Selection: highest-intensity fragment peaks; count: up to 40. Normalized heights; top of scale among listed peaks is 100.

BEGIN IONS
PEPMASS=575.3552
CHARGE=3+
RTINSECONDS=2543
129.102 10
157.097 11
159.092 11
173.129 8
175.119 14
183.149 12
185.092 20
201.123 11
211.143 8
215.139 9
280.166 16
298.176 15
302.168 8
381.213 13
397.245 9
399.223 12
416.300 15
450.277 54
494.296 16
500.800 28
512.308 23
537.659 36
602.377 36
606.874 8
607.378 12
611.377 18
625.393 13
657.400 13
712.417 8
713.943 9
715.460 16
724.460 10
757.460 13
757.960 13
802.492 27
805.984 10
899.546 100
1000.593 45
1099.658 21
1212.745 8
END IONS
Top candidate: IPSLTLVTPSLWLKR
Certainty: very strong, 99%
Monoisotopic mass: 1723.0396 Da
Error: +2.4 ppm
Bond coverage: 13 of 14
Source protein: Glycosyl transferase group 1 (Amuc_0759, B2UQ60)
Order taken from the database: L13-K14
Fragment ions: y1 175.119, y3 416.300, y4 602.377, y5 715.460, y6 802.492, y7 899.546, y7²⁺ 450.277, y8 1000.593, y8²⁺ 500.800, y9 1099.658, y10 1212.745, y10²⁺ 606.874, y11²⁺ 657.400, y12²⁺ 713.943, y13²⁺ 757.460, y14²⁺ 805.984, y14³⁺ 537.659, b2 211.143, b3 298.176, b5 512.308, b6 625.393, b7 724.460, b3-H2O 280.166, b5-H2O 494.296, b6-H2O 607.378, a2 183.149, internal PS-CO 157.097, internal SL-CO 173.129, internal PS 185.092, internal SL 201.123, internal LT 215.139, internal PSLT 399.223, internal PSLTLV 611.377, imm W 159.092, y13²⁺ isotope 757.960

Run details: Organism: Akkermansia muciniphila ATCC BAA-835. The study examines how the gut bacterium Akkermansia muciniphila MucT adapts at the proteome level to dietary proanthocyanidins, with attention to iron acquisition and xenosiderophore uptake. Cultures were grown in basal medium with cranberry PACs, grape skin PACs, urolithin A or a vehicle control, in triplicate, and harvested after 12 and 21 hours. Recorded for this sample: strain: MucT (ATCC BAA-835); material: cells; medium: basal medium; treatment: vehicle control; time: 21 h. Digestion was done with trypsin. Instrument: Orbitrap Exploris 480 (fragmentation by HCD).